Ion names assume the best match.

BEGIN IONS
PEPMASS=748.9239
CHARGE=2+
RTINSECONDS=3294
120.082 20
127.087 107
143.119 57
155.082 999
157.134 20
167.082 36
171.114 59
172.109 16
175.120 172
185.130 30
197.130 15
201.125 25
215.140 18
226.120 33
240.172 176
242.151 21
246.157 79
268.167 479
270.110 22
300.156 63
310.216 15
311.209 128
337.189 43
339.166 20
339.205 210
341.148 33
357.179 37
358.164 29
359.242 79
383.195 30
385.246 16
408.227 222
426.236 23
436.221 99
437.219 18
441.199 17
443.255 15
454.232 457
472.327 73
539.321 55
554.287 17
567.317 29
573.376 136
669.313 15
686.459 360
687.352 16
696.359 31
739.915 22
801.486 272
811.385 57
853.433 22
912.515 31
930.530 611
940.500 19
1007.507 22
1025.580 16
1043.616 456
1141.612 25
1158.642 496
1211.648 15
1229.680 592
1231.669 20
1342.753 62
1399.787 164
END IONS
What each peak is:
127.09  a2
143.12  int. GI-CO
155.08  b2
157.13  int. IA-CO
171.11  int. GI
175.12  y1
185.13  int. IA
197.13  int. LT-H2O
215.14  int. LT
240.17  a3
242.15  int. GIA
246.16  y2
268.17  b3
300.16  int. IAD
311.21  a4
339.21  b4
357.18  int. GIAD
358.16  int. DIE
359.24  y3
426.24  a5
436.22  b5-H2O
443.26  int. DLTL
454.23  b5
472.33  y4
539.32  a6
567.32  b6
573.38  y5
686.46  y6
696.36  b7
739.92  prec-H2O^2
801.49  y7
811.39  b8
912.52  y8-H2O
930.53  y8
1007.51  b10-H2O
1043.62  y9
1141.61  y10-NH3
1158.64  y10
1229.68  y11
1342.75  y12
1399.79  y13
Proposed peptide: PGIADIEDLTLLAR
Posterior probability: 99%
PTMs: none
Molecular formula: C66H113N17O22
Monoisotopic mass: 1495.8246 Da
Mass error: +5.8 ppm
Neutral mass: 1495.833 Da
Termini: one end was not made by the enzyme
Residues whose order the peaks leave open: none

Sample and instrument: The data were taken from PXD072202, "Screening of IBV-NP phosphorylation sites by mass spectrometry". Organisms in this study: Influenza B virus and Influenza B virus (B/Yamanashi/61/2008). Experimental condition: strain: B/Yamanashi/61/2008; extract: in-gel tryptic digest. Protease: trypsin. Instrument for these spectra: Q Exactive.